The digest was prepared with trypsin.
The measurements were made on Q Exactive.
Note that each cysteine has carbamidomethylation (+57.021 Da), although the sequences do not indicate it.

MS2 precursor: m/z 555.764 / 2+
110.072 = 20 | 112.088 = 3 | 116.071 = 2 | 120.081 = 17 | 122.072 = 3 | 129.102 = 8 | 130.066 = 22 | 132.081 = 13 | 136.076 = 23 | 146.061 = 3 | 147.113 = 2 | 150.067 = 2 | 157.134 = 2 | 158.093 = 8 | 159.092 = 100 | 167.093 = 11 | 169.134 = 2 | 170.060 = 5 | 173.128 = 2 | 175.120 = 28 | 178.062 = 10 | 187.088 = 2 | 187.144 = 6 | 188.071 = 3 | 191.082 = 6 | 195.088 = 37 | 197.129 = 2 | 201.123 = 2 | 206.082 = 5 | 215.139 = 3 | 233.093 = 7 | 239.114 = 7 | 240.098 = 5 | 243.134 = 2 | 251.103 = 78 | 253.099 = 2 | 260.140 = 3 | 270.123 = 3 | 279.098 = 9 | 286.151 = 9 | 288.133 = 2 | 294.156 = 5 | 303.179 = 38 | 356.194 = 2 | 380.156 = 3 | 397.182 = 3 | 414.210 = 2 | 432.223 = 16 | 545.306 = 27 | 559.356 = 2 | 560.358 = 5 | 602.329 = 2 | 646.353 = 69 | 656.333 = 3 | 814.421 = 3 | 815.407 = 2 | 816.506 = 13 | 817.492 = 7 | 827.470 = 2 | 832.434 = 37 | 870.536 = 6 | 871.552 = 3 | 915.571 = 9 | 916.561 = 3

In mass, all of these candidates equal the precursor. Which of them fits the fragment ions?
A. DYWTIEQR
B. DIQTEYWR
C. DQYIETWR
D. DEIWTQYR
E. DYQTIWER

The answer is A. Tally of matched b and y ions: 7 for A, 1 for B, 1 for C, 1 for D and 3 for E.

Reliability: very strong
Peak assignments:
112.088	Imm-R-NH3
136.076	Imm-Y
158.093	y1-NH3
159.092	Imm-W
175.120	y1
187.144	internal TI-CO
197.129	internal TI-H2O
215.139	internal TI
243.134	internal IE
251.103	a2
260.140	internal WT-CO
270.123	internal WT-H2O
279.098	b2
286.151	y2-NH3
288.133	internal WT
303.179	y2
414.210	y3-H2O
432.223	y3
545.306	y4
646.353	y5
814.421	y6-H2O
815.407	y6-NH3
832.434	y6